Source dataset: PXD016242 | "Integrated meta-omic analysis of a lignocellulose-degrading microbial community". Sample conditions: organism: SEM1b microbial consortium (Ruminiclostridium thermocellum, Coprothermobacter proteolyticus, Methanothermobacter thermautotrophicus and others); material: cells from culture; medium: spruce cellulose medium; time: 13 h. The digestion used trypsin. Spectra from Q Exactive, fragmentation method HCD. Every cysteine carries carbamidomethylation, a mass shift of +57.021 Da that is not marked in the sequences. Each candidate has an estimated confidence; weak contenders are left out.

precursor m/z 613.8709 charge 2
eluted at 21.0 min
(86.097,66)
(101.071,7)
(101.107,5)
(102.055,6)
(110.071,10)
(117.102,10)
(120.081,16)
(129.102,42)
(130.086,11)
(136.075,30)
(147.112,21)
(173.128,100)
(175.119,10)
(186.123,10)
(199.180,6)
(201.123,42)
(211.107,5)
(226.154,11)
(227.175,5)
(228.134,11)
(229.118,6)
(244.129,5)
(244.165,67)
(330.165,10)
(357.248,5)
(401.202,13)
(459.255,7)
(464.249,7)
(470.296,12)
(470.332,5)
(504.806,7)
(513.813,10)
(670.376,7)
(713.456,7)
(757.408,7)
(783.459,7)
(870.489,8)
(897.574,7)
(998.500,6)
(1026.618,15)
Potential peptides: {"TVEAIKDILPK": 0.99}
Modified residues: none
Theoretical neutral mass: 1225.7282 Da
Precursor error: -0.8 ppm
Explained intensity: 79%
From protein: cysteine desulfurase (Cthe_1064, A3DEB7)
Precursor neutral mass: 1225.727 Da
Assignments: 86.097 L/I immonium, 101.107 K immonium, 102.055 E immonium, 129.102 y(1)-H2O, 130.086 y(1)-NH3, 147.112 y(1), 173.128 a(2), 199.180 IL-CO internal, 201.123 b(2), 211.107 VE-H2O internal, 226.154 y(2)-H2O, 227.175 IL internal, 229.118 VE internal, 244.129 KD internal, 244.165 y(2), 330.165 b(3), 357.248 y(3), 401.202 b(4), 470.296 IKDI internal, 470.332 y(4), 504.806 y(9)-H2O++, 513.813 y(9)++, 713.456 y(6), 757.408 b(7), 870.489 b(8), 897.574 y(8), 1026.618 y(9)